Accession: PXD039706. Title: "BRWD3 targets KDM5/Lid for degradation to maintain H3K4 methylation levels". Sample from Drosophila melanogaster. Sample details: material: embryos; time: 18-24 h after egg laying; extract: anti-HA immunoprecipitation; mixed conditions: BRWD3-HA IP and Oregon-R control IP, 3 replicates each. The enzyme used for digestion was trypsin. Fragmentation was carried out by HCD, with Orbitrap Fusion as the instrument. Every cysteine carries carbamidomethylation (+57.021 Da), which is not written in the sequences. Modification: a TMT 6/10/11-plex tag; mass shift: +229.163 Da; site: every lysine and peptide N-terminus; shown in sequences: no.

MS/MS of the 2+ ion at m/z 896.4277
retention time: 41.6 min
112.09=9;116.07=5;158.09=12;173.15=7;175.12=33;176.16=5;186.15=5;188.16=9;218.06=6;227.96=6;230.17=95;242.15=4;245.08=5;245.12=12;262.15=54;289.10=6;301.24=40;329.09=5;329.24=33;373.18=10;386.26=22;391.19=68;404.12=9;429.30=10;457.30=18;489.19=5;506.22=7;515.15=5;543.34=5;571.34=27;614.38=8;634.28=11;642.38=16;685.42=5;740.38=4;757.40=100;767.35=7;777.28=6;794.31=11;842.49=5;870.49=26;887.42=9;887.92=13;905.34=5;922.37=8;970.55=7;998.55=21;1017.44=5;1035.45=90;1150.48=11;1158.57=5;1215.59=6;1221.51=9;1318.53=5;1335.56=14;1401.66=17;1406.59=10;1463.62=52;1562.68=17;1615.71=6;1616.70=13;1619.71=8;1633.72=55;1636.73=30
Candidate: VGANADLQCGADESR
Posterior probability: 99%
Elemental formula: C68[13C]4H119N22[15N]O28S
Monoisotopic mass: 1790.8420 Da
Precursor error: -0.7 ppm
Intensity explained: 84%
Bond coverage: 14 of 14
Protein match: Terribly reduced optic lobes, isoform BD (trol, A0ACD4DAU3)
Location: 3710-3724
Fragment ions: {"imm. R-NH3": 112.09, "y1-NH3": 158.09, "y1": 175.12, "int(CG)": 218.06, "intact tag": 230.17, "int(LQ)": 242.15, "int(DE)": 245.08, "y2-NH3": 245.12, "y2": 262.15, "int(QC)": 289.10, "a1": 301.24, "b1": 329.24, "y3-H2O": 373.18, "b2": 386.26, "y3": 391.19, "int(CGAD)": 404.12, "a3": 429.30, "b3": 457.30, "y4-NH3": 489.19, "y4": 506.22, "a4": 543.34, "b4": 571.34, "a5": 614.38, "y6": 634.28, "b5": 642.38, "b6-NH3": 740.38, "b6": 757.40, "y7-NH3": 777.28, "y7": 794.31, "a7": 842.49, "b7": 870.49, "precursor-H2O^2+": 887.42, "precursor-NH3^2+": 887.92, "y8-NH3": 905.34, "y8": 922.37, "a8": 970.55, "b8": 998.55, "y9-H2O": 1017.44, "y9": 1035.45, "y10": 1150.48, "b9": 1158.57, "b10": 1215.59, "y11": 1221.51, "y12-NH3": 1318.53, "y12": 1335.56, "b12": 1401.66, "y13": 1406.59, "y14": 1463.62}